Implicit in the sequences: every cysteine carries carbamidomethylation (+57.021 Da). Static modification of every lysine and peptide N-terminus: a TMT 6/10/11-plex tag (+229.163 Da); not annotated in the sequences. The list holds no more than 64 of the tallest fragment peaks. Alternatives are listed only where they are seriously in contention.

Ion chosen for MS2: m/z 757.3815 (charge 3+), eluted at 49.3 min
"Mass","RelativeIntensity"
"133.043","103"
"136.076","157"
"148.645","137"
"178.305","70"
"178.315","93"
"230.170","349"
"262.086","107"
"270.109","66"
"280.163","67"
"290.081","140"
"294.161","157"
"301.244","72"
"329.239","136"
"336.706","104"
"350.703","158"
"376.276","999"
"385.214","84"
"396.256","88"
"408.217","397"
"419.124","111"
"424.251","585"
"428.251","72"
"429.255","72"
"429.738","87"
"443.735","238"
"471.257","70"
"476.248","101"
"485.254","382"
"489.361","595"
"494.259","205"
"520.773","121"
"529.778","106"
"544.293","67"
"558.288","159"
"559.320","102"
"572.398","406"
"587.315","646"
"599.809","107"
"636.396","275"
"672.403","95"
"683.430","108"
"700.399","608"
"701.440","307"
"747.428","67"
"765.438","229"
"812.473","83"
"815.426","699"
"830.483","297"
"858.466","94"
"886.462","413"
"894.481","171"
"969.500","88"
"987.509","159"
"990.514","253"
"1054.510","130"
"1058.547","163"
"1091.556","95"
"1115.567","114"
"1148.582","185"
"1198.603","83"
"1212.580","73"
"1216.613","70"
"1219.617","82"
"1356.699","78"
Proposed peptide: GHYLN[Deamidated]ATAGTCEEM[Oxidation]IK (prob. 0.50) / GHYLN[Deamidated]ATAGTCEEM[Oxidation]LK (prob. 0.50)
The sequence fits with Ile and with Leu.
Measured neutral mass: 2269.123 Da
Marked peaks, assuming the first:
376.276 → y1
489.361 → y2
636.396 → y3
765.438 → y4
894.481 → y5
1054.510 → y6
1212.580 → y8
424.251 → b2
587.315 → b3
294.161 → b3^2+
700.399 → b4
350.703 → b4^2+
815.426 → b5
408.217 → b5^2+
886.462 → b6
443.735 → b6^2+
987.509 → b7
494.259 → b7^2+
1058.547 → b8
529.778 → b8^2+
1115.567 → b9
558.288 → b9^2+
1216.613 → b10
572.398 → y3-CH4SO
701.440 → y4-CH4SO
747.428 → y4-H2O
830.483 → y5-CH4SO
990.514 → y6-CH4SO
1091.556 → y7-CH4SO
1148.582 → y8-CH4SO
1219.617 → y9-CH4SO
969.500 → b7-H2O
485.254 → b7-H2O^2+
520.773 → b8-H2O^2+
1198.603 → b10-H2O
599.809 → b10-H2O^2+
396.256 → a2
559.320 → a3
672.403 → a4
858.466 → a6
262.086 → TC internal
290.081 → CE internal
419.124 → CEE internal
133.043 → Imm-C(cam)
136.076 → Imm-Y
230.170 → whole tag

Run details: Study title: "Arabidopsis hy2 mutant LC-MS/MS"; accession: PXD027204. The sample material stems from Arabidopsis thaliana. The peptides come from proteins digested with trypsin. Instrument = Orbitrap Fusion Lumos; fragmentation = HCD.